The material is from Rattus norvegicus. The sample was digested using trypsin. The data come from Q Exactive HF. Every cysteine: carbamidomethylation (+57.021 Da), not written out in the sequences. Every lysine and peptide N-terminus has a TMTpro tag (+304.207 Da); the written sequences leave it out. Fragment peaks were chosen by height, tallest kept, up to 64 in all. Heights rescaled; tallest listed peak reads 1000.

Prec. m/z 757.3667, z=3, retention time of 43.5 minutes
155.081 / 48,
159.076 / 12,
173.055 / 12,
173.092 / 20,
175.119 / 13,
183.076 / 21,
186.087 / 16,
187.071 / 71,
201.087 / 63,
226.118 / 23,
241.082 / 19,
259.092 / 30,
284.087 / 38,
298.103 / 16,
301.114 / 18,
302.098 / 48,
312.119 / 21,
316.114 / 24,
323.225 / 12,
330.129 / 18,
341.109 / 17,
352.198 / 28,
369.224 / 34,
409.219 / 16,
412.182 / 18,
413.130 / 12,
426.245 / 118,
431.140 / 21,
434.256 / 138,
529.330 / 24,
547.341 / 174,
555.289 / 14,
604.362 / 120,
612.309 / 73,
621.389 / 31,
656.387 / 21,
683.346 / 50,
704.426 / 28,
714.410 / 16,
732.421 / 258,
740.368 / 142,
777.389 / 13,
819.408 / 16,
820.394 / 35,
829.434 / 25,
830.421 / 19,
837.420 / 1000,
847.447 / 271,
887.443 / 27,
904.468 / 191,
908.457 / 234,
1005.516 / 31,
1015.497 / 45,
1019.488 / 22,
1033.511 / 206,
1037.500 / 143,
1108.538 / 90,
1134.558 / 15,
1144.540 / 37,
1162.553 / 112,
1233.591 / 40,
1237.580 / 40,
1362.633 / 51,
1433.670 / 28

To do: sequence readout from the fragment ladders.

The precursor m/z of 757.3667 at charge 3+ translates to a neutral mass of 2269.078 Da.

The y series is read from the C-terminus and starts from water plus a proton (19.018):
y1 175.119: +156.101 = R
y3 369.224: +194.105 = a gap consistent with P + P
y4 426.245: +57.021 = G
y5 555.289: +129.044 = E
y6 612.309: +57.020 = G
y7 683.346: +71.037 = A
y8 740.368: +57.022 = G
y9 837.420: +97.052 = P
y10 908.457: +71.037 = A
y11 1037.500: +129.043 = E
y12 1108.538: +71.038 = A
y13 1237.580: +129.042 = E
MH+ exceeds the last y ion by 1032.51, corresponding to a gap, not read here

b ladder from the N-terminus, baseline proton = 1.007:
b1 434.256: +433.249 = E with the terminal +304.21
b2 547.341: +113.085 = L/I
b3 604.362: +57.021 = G
b4 732.421: +128.059 = Q
b5 847.447: +115.026 = D
b6 904.468: +57.021 = G
b7 1033.511: +129.043 = E
b8 1162.553: +129.042 = E
b9 1233.591: +71.038 = A
b10 1362.633: +129.042 = E
b11 1433.670: +71.037 = A

Sequence with mass gaps: ELGQDGEEAEAPGAGEG[194.105]R. L stands for leucine or isoleucine, which have the same mass.

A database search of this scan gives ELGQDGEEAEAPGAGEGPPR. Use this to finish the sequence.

194.105 = PP (calculated 194.106)
Peptide mass: 2269.078 Da (calculated).

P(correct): 0.99
Peak labels: y9 (837.42), b5 (847.45), b4 (732.42), y10 (908.46), b7 (1033.51), b6 (904.47), b2 (547.34), y11 (1037.50), y8 (740.37), b1 (434.26), b3 (604.36), y4 (426.25), b8 (1162.55), y12 (1108.54), y6 (612.31), int. GE (187.07), int. EA (201.09), b10 (1362.63), y7 (683.35), int. PG (155.08), int. DGE (302.10), b7-H2O (1015.50), y13 (1237.58), b9 (1233.59), int. DGE-H2O (284.09), b8-H2O (1144.54), y9-NH3 (820.39), y3 (369.22), a7 (1005.52), int. EE (259.09), a4 (704.43), y3-NH3 (352.20), b11 (1433.67), b6-NH3 (887.44), b5-H2O (829.43), int. GEE (316.11), b2-H2O (529.33), int. APG (226.12), y11-H2O (1019.49), int. EEA-H2O (312.12), int. EA-H2O (183.08), int. DGEE (431.14), int. EA-CO (173.09), int. EE-H2O (241.08), b5-NH3 (830.42), int. PGAGE (412.18), int. GQD (301.11), int. EEA (330.13), b4-H2O (714.41), y4-NH3 (409.22), int. GQ (186.09), y9-H2O (819.41), int. GEE-H2O (298.10), a8 (1134.56), y5 (555.29), y1 (175.12), int. DG (173.06), int. GE-CO (159.08)